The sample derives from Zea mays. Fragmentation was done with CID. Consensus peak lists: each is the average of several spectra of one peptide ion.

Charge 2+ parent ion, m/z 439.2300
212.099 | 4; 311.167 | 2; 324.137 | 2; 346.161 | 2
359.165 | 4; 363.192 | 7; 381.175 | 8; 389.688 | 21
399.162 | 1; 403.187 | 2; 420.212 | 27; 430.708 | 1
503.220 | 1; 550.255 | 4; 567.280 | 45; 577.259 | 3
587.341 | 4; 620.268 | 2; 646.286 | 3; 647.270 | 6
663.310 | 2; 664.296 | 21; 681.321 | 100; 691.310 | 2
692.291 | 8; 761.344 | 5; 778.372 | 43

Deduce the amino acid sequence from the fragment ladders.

The neutral mass calculated from the precursor m/z 439.2300 and charge 2+ is 876.445 Da.

For the y series, read from the C-terminus and start from water plus a proton (19.018):
y 363.192: +344.174 = a gap (residues unknown)
y 420.212: +57.020 = G
y 567.280: +147.068 = F
y 681.321: +114.041 = N
y 778.372: +97.051 = P
Whole peptide (MH+) minus the last y ion: 99.08 = V

Reading, N- to C-terminus: VPNFG[344.174] (unresolved stretches are given as masses).

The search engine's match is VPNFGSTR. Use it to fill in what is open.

The gap of 344.174 is STR, calculated 344.181.
Peptide mass: 876.445 Da (calculated).

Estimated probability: 99%
Marked peaks:
363.19 → y3 +STR
420.21 → y4 +G
567.28 → y5 +F
681.32 → y6 +N
778.37 → y7 +P
389.69 → y7++
311.17 → b3 +VPN
403.19 → y4-NH3
550.26 → y5-NH3
663.31 → y6-H2O
664.30 → y6-NH3
761.34 → y7-NH3
381.18 → y7-NH3++
430.71 → prec-NH3++
212.10 → internal-PN
359.17 → internal-PNF
503.22 → internal-PNFGS